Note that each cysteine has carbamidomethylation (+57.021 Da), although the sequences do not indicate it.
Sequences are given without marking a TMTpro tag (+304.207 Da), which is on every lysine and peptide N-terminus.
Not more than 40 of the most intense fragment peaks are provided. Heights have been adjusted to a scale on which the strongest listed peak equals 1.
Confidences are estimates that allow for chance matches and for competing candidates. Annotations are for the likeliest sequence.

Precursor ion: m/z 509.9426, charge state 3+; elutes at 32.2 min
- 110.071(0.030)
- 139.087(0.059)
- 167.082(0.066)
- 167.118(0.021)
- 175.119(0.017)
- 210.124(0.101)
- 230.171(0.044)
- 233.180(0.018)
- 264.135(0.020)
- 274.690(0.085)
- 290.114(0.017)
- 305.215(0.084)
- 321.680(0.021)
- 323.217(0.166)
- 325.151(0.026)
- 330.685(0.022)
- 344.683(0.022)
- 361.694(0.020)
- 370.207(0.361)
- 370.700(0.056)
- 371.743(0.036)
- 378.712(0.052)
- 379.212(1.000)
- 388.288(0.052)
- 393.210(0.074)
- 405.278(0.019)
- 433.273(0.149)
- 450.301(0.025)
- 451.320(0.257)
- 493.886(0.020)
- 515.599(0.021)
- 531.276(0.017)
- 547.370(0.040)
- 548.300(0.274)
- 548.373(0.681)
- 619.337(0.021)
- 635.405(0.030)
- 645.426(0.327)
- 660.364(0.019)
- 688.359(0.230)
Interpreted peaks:
* 274.69 = y2 2+
* 305.22 = tag ion
* 323.22 = y3 2+
* 371.74 = y4 2+
* 405.28 = a1
* 433.27 = b1
* 451.32 = y1
* 531.28 = b2-NH3
* 548.30 = b2
* 548.37 = y2
* 619.34 = b3
* 645.43 = y3
* 688.36 = b4-H3PO4
Proposed peptide: QDAS(ph)PPPK
P(correct): 0.99
Calculated mass: 1526.7991 Da
Matched intensity: 51%
Bonds covered: 7 of 7
Protein: Dynamin-binding protein (DNMBP, Q6XZF7)
Residues: 1404-1411
Organism: Homo sapiens
Observed mass: 1526.806 Da
Specificity: one end was not made by the enzyme

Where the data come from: The origin of the sample is Homo sapiens. Sample conditions: strain: HEC-50B; material: cells; time: 12 days culture; extract: phosphopeptides (Fe-NTA enrichment); mixed conditions: wild type and MAPK14 knockout, 2D monolayer and 3D spheroid; fraction: 3. The proteins were cleaved with trypsin. Measured on Orbitrap Exploris 480 (HCD).